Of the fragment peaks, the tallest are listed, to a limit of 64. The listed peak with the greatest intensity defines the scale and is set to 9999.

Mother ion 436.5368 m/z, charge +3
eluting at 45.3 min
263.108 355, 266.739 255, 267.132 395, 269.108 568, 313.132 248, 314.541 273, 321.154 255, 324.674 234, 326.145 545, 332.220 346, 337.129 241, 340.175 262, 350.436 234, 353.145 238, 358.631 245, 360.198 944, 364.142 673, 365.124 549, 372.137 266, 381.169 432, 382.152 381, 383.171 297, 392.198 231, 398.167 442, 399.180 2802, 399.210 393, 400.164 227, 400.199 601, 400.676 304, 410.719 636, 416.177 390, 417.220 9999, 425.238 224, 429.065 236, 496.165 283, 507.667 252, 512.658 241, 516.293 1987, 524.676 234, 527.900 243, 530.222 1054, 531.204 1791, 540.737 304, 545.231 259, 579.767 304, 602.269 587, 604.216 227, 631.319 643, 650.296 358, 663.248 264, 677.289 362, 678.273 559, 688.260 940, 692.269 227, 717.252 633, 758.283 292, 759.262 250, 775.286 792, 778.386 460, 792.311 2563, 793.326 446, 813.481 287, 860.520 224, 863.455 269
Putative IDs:
  NFHMFDVGGQR (confident)
Chemical formula: C57H82N18O16S
Precursor mass error: +0.7 ppm
Matched intensity: 62%
Cleavages seen: 6 of 10
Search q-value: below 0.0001
Neutral mass: 1306.589 Da
Termini: one end was not made by the enzyme
Interpreted peaks:
360.198,y3
417.220,y4
516.293,y5
631.319,y6
778.386,y7
399.180,b3
530.222,b4
677.289,b5
792.311,b6
399.210,y4-18
400.199,y4-17
381.169,b3-18
382.152,b3-17
775.286,b6-17
269.108,HM internal
416.177,FHM internal
531.204,HMFD internal

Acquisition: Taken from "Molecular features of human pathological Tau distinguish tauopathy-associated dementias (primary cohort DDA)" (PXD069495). The biological material was derived from Homo sapiens. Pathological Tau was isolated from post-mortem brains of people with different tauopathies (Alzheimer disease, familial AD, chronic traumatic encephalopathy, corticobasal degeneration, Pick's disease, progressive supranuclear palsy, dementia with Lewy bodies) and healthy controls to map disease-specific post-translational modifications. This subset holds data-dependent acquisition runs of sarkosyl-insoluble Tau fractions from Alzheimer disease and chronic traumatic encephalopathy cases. Sample details: material: cerebral cortex; clinical group: chronic traumatic encephalopathy; extract: sarkosyl-insoluble fraction. Protease used: trypsin. The peptides were measured on timsTOF Pro.